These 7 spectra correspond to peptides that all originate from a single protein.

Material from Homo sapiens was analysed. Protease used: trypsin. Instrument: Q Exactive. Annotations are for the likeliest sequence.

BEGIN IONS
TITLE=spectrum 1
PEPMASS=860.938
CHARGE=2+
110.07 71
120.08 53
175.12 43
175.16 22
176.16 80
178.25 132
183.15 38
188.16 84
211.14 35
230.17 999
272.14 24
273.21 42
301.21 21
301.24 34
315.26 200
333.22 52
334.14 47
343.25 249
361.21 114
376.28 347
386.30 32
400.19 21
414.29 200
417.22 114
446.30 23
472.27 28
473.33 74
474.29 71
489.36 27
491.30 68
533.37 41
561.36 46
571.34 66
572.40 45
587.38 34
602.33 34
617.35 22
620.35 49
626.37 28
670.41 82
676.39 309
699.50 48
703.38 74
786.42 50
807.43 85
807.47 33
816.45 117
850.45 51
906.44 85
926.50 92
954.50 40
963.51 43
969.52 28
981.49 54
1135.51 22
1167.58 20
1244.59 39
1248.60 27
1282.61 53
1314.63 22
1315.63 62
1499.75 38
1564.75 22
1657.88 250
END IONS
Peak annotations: 376.28 [y1] | 491.30 [y2] | 620.35 [y3] | 343.25 [b1] | 414.29 [b2] | 561.36 [b3] | 676.39 [b4] | 807.43 [b5] | 954.50 [b6] | 602.33 [y3-H2O] | 703.38 [y4-CH4SO] | 850.45 [y5-CH4SO] | 981.49 [y6-CH4SO] | 1314.63 [y9-CH4SO] | 315.26 [a1] | 386.30 [a2] | 533.37 [a3] | 926.50 [a6] | 334.14 [internal AFD] | 120.08 [Imm-F] | 230.17 [intact tag]
Suggested sequence: (tmt)-IAFDMFM(ox)EDK(tmt) (confident, 99%)

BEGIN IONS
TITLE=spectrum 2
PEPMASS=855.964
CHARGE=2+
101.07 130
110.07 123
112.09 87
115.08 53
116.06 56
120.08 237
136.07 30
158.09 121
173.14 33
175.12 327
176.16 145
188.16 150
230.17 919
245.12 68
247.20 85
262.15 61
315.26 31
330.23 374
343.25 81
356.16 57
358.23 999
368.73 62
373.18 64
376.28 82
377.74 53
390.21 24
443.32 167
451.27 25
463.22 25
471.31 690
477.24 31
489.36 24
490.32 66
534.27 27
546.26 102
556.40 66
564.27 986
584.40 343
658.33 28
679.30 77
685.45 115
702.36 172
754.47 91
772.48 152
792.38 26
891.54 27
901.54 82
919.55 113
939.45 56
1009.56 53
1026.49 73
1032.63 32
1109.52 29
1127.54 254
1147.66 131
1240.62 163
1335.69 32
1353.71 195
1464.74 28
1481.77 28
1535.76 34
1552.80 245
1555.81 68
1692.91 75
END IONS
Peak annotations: 175.12 [y1] | 262.15 [y2] | 390.21 [y3] | 477.24 [y4] | 564.27 [y5] | 679.30 [y6] | 792.38 [y7] | 939.45 [y8] | 1026.49 [y9] | 1127.54 [y10] | 1240.62 [y11] | 1353.71 [y12] | 358.23 [b1] | 471.31 [b2] | 584.40 [b3] | 685.45 [b4] | 772.48 [b5] | 919.55 [b6] | 1032.63 [b7] | 1147.66 [b8] | 158.09 [y1-NH3] | 245.12 [y2-NH3] | 373.18 [y3-NH3] | 546.26 [y5-H2O] | 1109.52 [y10-H2O] | 1335.69 [y12-H2O] | 754.47 [b5-H2O] | 901.54 [b6-H2O] | 330.23 [a1] | 443.32 [a2] | 556.40 [a3] | 463.22 [internal SFLD] | 101.07 [Imm-Q] | 112.09 [Imm-R-NH3] | 120.08 [Imm-F] | 230.17 [intact tag]
Suggested sequence: (tmt)-QLITSFLDSSQSR (confident, 99%)

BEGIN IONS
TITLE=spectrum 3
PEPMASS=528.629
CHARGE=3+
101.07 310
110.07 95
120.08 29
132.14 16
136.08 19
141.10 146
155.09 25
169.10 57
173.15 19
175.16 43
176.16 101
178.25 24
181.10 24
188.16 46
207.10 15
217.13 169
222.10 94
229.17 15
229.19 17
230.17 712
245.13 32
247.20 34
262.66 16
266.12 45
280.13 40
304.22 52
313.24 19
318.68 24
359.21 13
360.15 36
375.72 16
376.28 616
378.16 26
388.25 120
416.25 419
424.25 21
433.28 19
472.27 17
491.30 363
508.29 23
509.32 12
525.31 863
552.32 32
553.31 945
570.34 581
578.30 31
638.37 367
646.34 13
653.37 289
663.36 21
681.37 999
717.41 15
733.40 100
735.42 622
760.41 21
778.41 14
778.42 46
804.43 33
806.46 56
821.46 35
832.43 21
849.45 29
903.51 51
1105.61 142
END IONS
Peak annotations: 376.28 [y1] | 491.30 [y2] | 638.37 [y3] | 735.42 [y4] | 806.46 [y5] | 903.51 [y6] | 416.25 [b1] | 553.31 [b2] | 681.37 [b3] | 778.42 [b4] | 849.45 [b5] | 717.41 [y4-H2O] | 359.21 [y4-H2O++] | 663.36 [b3-H2O] | 760.41 [b4-H2O] | 832.43 [b5-NH3] | 388.25 [a1] | 525.31 [a2] | 653.37 [a3] | 821.46 [a5] | 141.10 [internal PA-CO] | 169.10 [internal PA] | 217.13 [internal PF-CO] | 245.13 [internal PF] | 266.12 [internal HQ] | 360.15 [internal PFD] | 101.07 [Imm-Q] | 110.07 [Imm-H] | 120.08 [Imm-F] | 230.17 [intact tag]
Suggested sequence: (tmt)-WHQPAPFDK(tmt) (confident, 99%)

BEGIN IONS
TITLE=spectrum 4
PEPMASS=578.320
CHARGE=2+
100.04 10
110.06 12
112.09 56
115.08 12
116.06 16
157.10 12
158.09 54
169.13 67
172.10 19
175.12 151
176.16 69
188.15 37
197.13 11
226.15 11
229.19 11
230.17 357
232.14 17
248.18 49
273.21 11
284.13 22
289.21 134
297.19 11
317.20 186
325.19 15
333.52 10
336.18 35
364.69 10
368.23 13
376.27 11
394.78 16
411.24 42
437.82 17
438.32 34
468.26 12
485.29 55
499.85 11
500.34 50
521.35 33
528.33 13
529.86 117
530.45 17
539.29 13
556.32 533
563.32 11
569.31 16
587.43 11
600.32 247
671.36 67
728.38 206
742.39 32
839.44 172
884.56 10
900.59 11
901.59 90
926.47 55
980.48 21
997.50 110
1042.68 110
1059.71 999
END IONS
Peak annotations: 175.12 [y1] | 232.14 [y2] | 556.32 [y6] | 336.18 [y7++] | 742.39 [y8] | 839.44 [y9] | 317.20 [b1] | 485.29 [b3] | 600.32 [b4] | 671.36 [b5] | 728.38 [b6] | 158.09 [y1-NH3] | 411.24 [y4-NH3] | 468.26 [y5-NH3] | 539.29 [y6-NH3] | 289.21 [a1] | 569.31 [prec-H2O++] | 157.10 [internal VG] | 284.13 [internal PAD] | 325.19 [internal AGPV] | 112.09 [Imm-R-NH3] | 230.17 [intact tag]
Suggested sequence: (tmt)-SPADAGPVGR (confident, 99%)

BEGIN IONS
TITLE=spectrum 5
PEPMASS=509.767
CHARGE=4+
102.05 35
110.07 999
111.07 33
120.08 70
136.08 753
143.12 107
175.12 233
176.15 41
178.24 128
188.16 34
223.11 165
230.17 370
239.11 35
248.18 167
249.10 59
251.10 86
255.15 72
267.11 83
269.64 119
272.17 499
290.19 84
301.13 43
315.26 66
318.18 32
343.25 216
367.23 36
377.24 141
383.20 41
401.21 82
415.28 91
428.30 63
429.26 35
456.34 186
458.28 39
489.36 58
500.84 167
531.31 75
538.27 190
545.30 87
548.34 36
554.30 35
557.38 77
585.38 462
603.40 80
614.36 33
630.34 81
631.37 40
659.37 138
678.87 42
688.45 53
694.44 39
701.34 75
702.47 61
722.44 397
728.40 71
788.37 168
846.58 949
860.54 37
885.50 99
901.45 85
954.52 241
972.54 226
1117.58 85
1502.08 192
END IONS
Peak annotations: 175.12 [y1] | 272.17 [y2] | 401.21 [y3] | 538.27 [y4] | 269.64 [y4++] | 701.34 [y5] | 788.37 [y6] | 901.45 [y7] | 343.25 [b1] | 456.34 [b2] | 585.38 [b3] | 722.44 [b4] | 885.50 [b5] | 972.54 [b6] | 255.15 [y2-NH3] | 383.20 [y3-H2O] | 954.52 [b6-H2O] | 1117.58 [b7-H2O] | 315.26 [a1] | 557.38 [a3] | 694.44 [a4] | 223.11 [internal YS-CO] | 239.11 [internal EH-CO] | 249.10 [internal EH-H2O] | 251.10 [internal YS] | 267.11 [internal EH] | 301.13 [internal HY] | 110.07 [Imm-H] | 136.08 [Imm-Y] | 230.17 [intact tag]
Suggested sequence: (tmt)-LLEHYSYLSYHEPR (confident, 99%)

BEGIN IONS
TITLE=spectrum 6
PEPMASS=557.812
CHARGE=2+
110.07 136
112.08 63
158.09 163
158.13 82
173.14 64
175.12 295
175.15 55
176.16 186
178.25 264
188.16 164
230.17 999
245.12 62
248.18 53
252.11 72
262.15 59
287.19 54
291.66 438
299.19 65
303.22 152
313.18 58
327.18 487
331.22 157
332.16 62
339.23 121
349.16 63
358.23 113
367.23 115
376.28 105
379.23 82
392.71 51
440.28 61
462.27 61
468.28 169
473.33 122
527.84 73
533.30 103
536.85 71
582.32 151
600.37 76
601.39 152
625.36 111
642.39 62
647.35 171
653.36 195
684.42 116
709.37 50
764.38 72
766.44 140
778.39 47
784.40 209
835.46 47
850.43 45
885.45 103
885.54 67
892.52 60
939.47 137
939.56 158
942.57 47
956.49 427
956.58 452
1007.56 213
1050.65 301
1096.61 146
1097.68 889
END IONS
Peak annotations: 175.12 [y1] | 262.15 [y2] | 462.27 [y4] | 533.30 [y5] | 647.35 [y6] | 784.40 [y7] | 392.71 [y7++] | 331.22 [b1] | 468.28 [b2] | 582.32 [b3] | 653.36 [b4] | 327.18 [b4++] | 766.44 [b5] | 245.12 [y2-NH3] | 332.16 [y3-NH3] | 835.46 [b6-H2O] | 303.22 [a1] | 440.28 [a2] | 625.36 [a4] | 230.17 [intact tag]
Suggested sequence: (tmt)-THNALSSR (confident, 99%)

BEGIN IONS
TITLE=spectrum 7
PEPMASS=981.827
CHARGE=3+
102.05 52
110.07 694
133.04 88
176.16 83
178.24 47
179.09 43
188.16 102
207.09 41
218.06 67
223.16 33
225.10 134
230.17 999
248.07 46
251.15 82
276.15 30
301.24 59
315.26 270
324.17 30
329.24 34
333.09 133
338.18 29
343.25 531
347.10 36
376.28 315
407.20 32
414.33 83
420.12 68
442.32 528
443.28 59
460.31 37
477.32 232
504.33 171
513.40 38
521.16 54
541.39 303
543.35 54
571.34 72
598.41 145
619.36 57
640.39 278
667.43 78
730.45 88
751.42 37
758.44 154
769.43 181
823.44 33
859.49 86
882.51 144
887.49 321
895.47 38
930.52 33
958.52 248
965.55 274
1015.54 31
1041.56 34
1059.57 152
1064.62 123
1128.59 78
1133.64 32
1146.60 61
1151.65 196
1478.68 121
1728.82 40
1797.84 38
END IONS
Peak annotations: 376.28 [y1] | 477.32 [y2] | 640.39 [y3] | 769.43 [y4] | 882.51 [y5] | 343.25 [b1] | 442.32 [b2] | 541.39 [b3] | 598.41 [b4] | 758.44 [b5] | 887.49 [b6] | 958.52 [b7] | 1059.57 [b8] | 1146.60 [b9] | 1478.68 [b12] | 1728.82 [b14] | 751.42 [y4-H2O] | 965.55 [y6-CH4SO] | 1064.62 [y7-CH4SO] | 1151.65 [y8-CH4SO] | 1041.56 [b8-H2O] | 1128.59 [b9-H2O] | 315.26 [a1] | 414.33 [a2] | 513.40 [a3] | 730.45 [a5] | 859.49 [a6] | 930.52 [a7] | 207.09 [internal HS-H2O] | 218.06 [internal GC(cam)] | 223.16 [internal LH-CO] | 225.10 [internal HS] | 248.07 [internal SC(cam)] | 251.15 [internal LH] | 324.17 [internal HSV] | 333.09 [internal C(cam)GD] | 338.18 [internal LHS] | 347.10 [internal GC(cam)E] | 420.12 [internal SC(cam)GD] | 110.07 [Imm-H] | 133.04 [Imm-C(cam)] | 230.17 [intact tag]
Suggested sequence: (tmt)-IVVGC(cam)EATSC(cam)GDLHSVM(ox)LEYTK(tmt) (confident, 99%)

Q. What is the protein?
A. Reelin (RELN, P78509).